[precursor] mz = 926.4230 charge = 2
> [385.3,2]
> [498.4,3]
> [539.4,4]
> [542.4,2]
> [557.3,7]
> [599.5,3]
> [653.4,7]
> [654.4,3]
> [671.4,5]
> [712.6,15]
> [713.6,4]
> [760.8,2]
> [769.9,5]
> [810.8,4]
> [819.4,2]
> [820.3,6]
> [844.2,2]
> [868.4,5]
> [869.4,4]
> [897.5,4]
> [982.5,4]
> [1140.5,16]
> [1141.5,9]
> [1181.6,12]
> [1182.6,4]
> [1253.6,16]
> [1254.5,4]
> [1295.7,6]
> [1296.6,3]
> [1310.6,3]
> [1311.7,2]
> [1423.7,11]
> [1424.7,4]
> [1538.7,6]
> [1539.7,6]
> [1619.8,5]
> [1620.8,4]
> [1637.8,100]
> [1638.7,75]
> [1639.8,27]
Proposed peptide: GTPTAENPEY[Phospho]LGLDVPV (confident)
Modifications: phosphorylation on Y10
Elemental formula: C79H123N18O31P
Theoretical neutral mass: 1850.8339 Da
Share of listed intensity explained: 81%
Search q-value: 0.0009
Identified fragments: b15 1637.8, b15 isotope 1638.7, b11 1253.6, b10 1140.5, y7 712.6, y10 1181.6, b13 1423.7, b10 isotope 1141.5, b6 557.3, b7-H2O 653.4, b14 isotope 1539.7, y11 1295.7, b14 1538.7, b7 671.4, b15-H2O 1619.8, b9 897.5, y7 isotope 713.6, b6-H2O 539.4, y10 isotope 1182.6, b11 isotope 1254.5, y11 isotope 1296.6, y6 599.5, b12 1310.6, b12 isotope 1311.7, y5 542.4

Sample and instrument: The analysed material came from Homo sapiens. Sample conditions: strain: HEK293 SHP2 knockout; material: cells; genotype: SHP2 C459S/D425A substrate-trapping mutant; treatment: EGF; extract: global, PT66 phosphotyrosine antibody and PolyMAC enrichment. Digestion protease: trypsin. Instrument and fragmentation method: LTQ Orbitrap Velos, CID. Expect fragment mass errors of up to 0.5 m/z.